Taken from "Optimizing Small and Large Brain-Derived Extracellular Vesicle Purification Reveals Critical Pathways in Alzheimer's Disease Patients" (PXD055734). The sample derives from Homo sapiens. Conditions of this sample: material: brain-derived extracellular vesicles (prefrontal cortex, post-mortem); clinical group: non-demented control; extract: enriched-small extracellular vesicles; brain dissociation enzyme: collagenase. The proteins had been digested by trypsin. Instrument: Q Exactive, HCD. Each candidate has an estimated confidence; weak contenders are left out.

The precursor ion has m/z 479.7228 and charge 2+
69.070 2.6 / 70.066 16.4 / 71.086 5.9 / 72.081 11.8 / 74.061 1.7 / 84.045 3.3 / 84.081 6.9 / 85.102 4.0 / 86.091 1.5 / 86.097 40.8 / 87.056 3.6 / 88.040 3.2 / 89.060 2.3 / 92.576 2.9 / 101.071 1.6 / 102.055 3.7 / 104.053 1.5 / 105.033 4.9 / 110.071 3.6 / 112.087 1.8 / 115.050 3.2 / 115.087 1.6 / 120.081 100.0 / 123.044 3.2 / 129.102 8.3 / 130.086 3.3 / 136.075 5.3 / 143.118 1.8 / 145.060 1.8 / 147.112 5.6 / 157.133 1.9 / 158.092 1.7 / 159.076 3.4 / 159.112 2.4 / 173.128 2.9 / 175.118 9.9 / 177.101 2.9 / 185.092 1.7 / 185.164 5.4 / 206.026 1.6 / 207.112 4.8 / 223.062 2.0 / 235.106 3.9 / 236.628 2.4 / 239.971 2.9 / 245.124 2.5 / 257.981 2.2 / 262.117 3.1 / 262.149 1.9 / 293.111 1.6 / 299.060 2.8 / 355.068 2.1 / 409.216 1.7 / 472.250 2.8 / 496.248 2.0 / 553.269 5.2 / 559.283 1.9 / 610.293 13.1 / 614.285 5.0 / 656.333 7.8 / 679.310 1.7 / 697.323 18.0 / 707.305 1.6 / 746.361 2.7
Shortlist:
#1 GGFSGGSFSR	99%
PTMs: none
Formula: C41H59N13O14
Theoretical neutral mass: 957.4304 Da
Precursor mass error: +0.6 ppm
Matched intensity: 46%
Bonds covered: 8 of 9
Protein's organism: Homo sapiens
Specificity: one end was not made by the enzyme
Fragment annotation:
y(1): 175.118
y(2): 262.149
y(3): 409.216
y(4): 496.248
y(5): 553.269
y(6): 610.293
y(7): 697.323
b(2): 115.050
b(3): 262.117
y(1)-NH3: 158.092
y(2)-NH3: 245.124
y(7)-H2O: 679.310
a(2): 87.056
internal-SG: 145.060
internal-FS-CO: 207.112
internal-FS: 235.106
immonium R-NH3: 112.087
immonium F: 120.081